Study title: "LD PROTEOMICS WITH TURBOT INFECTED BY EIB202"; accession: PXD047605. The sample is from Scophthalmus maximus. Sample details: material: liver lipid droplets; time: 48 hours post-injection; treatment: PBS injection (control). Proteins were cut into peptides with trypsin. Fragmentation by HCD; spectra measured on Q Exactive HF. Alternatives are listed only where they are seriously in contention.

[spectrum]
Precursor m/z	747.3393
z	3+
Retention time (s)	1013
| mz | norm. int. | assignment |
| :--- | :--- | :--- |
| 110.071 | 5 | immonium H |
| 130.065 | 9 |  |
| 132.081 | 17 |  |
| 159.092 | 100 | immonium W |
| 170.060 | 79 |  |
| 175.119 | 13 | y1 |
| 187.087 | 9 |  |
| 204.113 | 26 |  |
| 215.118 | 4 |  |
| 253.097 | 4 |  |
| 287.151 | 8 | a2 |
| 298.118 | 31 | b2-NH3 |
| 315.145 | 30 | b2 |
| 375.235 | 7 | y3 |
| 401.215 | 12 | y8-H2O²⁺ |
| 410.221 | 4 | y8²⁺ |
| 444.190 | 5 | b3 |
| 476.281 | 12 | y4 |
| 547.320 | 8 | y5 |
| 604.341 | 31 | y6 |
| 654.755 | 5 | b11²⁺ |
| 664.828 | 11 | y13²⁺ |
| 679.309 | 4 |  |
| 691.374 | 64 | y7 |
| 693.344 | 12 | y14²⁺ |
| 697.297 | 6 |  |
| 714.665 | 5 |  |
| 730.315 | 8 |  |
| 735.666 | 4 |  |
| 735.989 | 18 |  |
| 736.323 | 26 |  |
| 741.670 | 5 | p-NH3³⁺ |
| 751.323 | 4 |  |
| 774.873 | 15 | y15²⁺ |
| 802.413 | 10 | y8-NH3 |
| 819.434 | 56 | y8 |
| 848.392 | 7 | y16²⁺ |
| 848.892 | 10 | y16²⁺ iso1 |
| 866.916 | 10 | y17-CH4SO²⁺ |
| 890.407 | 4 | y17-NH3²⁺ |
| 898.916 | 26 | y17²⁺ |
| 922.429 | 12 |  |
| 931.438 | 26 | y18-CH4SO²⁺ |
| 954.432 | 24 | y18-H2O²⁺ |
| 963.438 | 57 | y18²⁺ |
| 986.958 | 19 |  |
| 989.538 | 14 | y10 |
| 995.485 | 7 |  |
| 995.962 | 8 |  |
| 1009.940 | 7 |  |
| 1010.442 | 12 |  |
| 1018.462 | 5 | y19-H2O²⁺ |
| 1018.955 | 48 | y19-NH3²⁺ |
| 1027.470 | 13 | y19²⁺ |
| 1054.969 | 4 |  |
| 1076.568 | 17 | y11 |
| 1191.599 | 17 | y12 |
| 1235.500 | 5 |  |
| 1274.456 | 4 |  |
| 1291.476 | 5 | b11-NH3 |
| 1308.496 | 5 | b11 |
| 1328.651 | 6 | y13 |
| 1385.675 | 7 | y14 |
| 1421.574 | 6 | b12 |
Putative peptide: WQETM[+15.9949]YGHDSGIQSGATTVR
Assignment confidence: high, 99%
Elemental formula: C94H142N28O34S
Monoisotopic mass: 2238.9964 Da
Explained intensity: 71%
Cleavages seen: 18 of 19
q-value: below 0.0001
Precursor neutral mass: 2238.996 Da